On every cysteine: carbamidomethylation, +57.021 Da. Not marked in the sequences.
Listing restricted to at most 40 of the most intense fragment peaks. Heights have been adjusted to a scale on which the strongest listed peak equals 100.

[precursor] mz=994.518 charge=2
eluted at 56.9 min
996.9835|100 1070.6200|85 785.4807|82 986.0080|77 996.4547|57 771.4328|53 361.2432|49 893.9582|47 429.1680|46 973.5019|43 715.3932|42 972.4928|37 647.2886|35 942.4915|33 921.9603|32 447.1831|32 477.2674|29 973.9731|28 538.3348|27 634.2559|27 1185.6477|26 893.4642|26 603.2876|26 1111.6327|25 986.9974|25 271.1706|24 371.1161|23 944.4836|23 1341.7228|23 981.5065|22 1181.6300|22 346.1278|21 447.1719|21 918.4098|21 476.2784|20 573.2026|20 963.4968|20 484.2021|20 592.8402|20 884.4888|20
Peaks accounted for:
mz,ion
361.2432,y3
476.2784,y4
785.4807,y7
1070.6200,y9
1185.6477,y10
1341.7228,y12
771.4328,y14²⁺
893.4642,y16²⁺
447.1719,b4
647.2886,b6
918.4098,b9
429.1680,b4-H2O
986.0080,precursor-NH3²⁺
893.9582,y16²⁺ iso1
Call: TTEDISGVDERPLVDLTK
ID confidence: probable, 90%
Modified residues: none
Formula: C84H142N22O33
Calculated mass: 1987.0110 Da
Explained intensity: 43%
Cleavages seen: 8 of 17
Measured neutral mass: 1987.021 Da

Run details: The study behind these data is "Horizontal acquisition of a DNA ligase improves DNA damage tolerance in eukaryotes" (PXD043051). Material from Adineta vaga was analysed. Sample details: material: whole animal soluble protein extract. Digestion was done with trypsin. The mass spectrometer was timsTOF Pro.